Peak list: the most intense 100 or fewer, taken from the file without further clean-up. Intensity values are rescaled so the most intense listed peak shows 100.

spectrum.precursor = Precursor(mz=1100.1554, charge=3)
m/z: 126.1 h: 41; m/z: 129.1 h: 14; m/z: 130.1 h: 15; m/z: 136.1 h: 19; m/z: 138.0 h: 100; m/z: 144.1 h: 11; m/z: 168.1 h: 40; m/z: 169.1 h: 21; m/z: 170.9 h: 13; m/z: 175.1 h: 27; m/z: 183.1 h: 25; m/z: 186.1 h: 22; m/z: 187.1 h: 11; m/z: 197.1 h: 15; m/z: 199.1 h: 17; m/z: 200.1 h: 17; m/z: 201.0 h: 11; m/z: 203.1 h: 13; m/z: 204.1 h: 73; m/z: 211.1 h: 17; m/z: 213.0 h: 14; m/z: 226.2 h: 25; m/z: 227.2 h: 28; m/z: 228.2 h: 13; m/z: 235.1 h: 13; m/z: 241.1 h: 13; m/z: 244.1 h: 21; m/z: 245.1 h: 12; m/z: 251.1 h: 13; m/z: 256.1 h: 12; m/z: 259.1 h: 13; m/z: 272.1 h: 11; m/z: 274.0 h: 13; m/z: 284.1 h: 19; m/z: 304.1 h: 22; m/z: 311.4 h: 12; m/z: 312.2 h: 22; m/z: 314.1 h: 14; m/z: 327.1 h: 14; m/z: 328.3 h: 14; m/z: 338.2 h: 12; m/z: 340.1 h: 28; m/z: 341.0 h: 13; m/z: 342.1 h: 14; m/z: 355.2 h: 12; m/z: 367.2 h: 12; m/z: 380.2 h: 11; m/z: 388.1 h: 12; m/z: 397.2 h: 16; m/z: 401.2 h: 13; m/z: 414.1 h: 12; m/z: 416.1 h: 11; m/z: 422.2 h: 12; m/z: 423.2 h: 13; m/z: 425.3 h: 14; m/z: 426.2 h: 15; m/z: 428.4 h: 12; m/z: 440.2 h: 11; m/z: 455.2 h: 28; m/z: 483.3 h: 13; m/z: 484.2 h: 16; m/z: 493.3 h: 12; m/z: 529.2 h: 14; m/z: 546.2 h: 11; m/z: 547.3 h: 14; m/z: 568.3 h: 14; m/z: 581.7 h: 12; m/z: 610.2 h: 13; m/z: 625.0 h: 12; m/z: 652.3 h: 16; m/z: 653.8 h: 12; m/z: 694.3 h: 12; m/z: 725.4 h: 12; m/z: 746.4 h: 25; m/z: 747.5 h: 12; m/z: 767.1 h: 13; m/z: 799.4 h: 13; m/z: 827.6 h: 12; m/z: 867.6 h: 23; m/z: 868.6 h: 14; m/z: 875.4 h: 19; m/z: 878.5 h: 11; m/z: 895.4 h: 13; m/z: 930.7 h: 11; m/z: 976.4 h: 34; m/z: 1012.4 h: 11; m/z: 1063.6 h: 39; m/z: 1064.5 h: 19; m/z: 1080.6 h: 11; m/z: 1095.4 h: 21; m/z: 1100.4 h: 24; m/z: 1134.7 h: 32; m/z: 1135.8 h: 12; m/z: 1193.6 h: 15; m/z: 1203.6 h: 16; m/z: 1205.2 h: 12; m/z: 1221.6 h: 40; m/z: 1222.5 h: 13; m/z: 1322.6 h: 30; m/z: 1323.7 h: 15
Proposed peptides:
* LPELDPRGSDEENLDS[Phospho]ETSASTESLLEER [0.65]
* LPELDPRGS[Phospho]DEENLDSETSASTESLLEER [0.20]
* LPELDPRGSDEENLDSET[Phospho]SASTESLLEER [0.05]
Source protein: Unconventional myosin-IXb (Myo9b, Q9QY06); Protein's organism: Mus musculus; Measured neutral mass: 3297.444 Da
Explained peaks under the best match:
y1	175.1
a2	183.1
b2	211.1
y2	304.1
a3	312.2
b3	340.1
b9 2+	483.3
y4	546.2
b5	568.3
y6	746.4
y6 isotope	747.5
y15 2+	867.6
y7	875.4
b8	878.5
y8	976.4
y9	1063.6
y9 isotope	1064.5
b10	1080.6
y10	1134.7
y10 isotope	1135.8
b22-H2O 2+ or y11-H2O	1203.6
y11	1221.6
y11 isotope	1222.5
y12	1322.6
y12 isotope	1323.7

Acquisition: Sample origin: Mus musculus. Spectra were acquired on Orbitrap Fusion Lumos. Fragments were measured at unit resolution, so match them within 0.5 m/z.